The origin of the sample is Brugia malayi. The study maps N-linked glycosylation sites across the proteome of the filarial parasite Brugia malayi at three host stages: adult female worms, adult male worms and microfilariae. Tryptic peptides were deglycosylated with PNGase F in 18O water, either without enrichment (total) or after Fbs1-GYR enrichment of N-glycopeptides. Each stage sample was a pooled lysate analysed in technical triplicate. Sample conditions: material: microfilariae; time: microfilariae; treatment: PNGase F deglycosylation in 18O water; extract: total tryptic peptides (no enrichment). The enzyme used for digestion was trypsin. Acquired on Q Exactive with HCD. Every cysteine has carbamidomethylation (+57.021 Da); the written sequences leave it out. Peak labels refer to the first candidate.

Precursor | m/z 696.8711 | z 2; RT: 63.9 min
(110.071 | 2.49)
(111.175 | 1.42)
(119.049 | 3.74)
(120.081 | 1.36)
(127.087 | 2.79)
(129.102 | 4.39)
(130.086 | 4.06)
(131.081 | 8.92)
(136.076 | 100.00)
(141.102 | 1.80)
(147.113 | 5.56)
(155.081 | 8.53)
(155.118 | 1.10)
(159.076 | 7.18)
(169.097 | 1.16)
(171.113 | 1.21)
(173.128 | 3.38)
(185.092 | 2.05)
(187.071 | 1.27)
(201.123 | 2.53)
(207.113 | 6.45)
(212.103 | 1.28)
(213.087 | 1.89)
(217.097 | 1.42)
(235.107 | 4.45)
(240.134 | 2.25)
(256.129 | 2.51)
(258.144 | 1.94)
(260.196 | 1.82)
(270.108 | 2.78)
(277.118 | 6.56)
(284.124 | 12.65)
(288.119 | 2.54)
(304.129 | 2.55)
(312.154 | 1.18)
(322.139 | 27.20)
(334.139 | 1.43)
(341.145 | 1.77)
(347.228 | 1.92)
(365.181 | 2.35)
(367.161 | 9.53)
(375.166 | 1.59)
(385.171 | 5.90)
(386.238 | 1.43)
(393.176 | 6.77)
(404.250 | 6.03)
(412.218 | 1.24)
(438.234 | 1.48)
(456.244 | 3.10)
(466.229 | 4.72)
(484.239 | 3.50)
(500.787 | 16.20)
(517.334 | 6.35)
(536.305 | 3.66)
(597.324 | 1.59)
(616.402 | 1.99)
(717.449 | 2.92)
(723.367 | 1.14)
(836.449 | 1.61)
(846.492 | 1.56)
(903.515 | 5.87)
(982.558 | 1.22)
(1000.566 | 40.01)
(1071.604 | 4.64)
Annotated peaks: 147.113 = y1; 260.196 = y2; 347.228 = y3; 404.250 = y4; 517.334 = y5; 616.402 = y6; 717.449 = y7; 846.492 = y8; 903.515 = y9; 1000.566 = y10; 500.787 = y10++; 1071.604 = y11; 536.305 = y11++; 159.076 = b2; 322.139 = b3; 393.176 = b4; 129.102 = y1-H2O; 130.086 = y1-NH3; 386.238 = y4-H2O; 982.558 = y10-H2O; 304.129 = b3-H2O; 375.166 = b4-H2O; 131.081 = a2; 365.181 = a4; 127.087 = internal PG-CO; 141.102 = internal AP-CO; 155.081 = internal PG; 169.097 = internal AP; 171.113 = internal IG; 173.128 = internal TV-CO; 187.071 = internal GE; 201.123 = internal TV; 207.113 = internal AY-CO; 235.107 = internal AY; 240.134 = internal IGS-H2O; 258.144 = internal IGS; 270.108 = internal GET-H2O; 284.124 = internal PGE; 288.119 = internal GET; 385.171 = internal PGET; 484.239 = internal PGETV; 597.324 = internal PGETVI; 136.076 = Imm-Y
Sequence: SAYAPGETVIGSIK
Certainty: 99%
Monoisotopic mass: 1391.7296 Da
Share of listed intensity explained: 86%
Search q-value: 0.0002
Measured neutral mass: 1391.728 Da